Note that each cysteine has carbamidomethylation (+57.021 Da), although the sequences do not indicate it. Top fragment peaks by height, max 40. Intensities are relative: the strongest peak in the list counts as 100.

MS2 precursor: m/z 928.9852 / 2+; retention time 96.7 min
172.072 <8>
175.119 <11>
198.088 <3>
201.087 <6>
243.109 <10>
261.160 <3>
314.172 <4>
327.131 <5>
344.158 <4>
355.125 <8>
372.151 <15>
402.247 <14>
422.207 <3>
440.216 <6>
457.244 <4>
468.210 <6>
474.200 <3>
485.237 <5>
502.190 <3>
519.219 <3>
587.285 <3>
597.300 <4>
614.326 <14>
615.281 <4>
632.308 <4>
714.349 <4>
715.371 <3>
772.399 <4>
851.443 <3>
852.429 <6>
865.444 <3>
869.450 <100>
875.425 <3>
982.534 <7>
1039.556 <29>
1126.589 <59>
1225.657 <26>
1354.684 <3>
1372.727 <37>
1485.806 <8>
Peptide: GNAEIFVSGLPGTPDNLR (90%)
Modifications: none | Theoretical neutral mass: 1855.9428 Da | Mass error: +7.0 ppm | Share of listed intensity explained: 95% | Bonds covered: 14 of 17 | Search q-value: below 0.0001 | Residues the ladder does not order: G1-N2, P14-D15, N16-L17
Peak labels: y1 +R at 175.119, y3 +NL at 402.247, y5 +PD at 614.326, y6 +T at 715.371, y7 +G at 772.399, y8 +P at 869.450, y9 +L at 982.534, y10 +G at 1039.556, y11 +S at 1126.589, y12 +V at 1225.657, y13 +F at 1372.727, y14 +I at 1485.806, b2 +GN at 172.072, b3 +A at 243.109, b4 +E at 372.151, b5 +I at 485.237, b6 +F at 632.308, b9 +VSG at 875.425, y5-NH3 at 597.300, y8-H2O at 851.443, y8-NH3 at 852.429, b4-NH3 at 355.125, b5-NH3 at 468.210, b6-NH3 at 615.281, b7-NH3 at 714.349, a4 at 344.158, a5 at 457.244, AE internal at 201.087, IF internal at 261.160, AEI internal at 314.172, PDN internal at 327.131, PDNL internal at 440.216

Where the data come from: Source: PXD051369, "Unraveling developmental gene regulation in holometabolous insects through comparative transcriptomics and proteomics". Organism(s): Bombyx mori. Protein digestion was performed with trypsin. Precursors were fragmented using HCD; instrument: Orbitrap Exploris 480.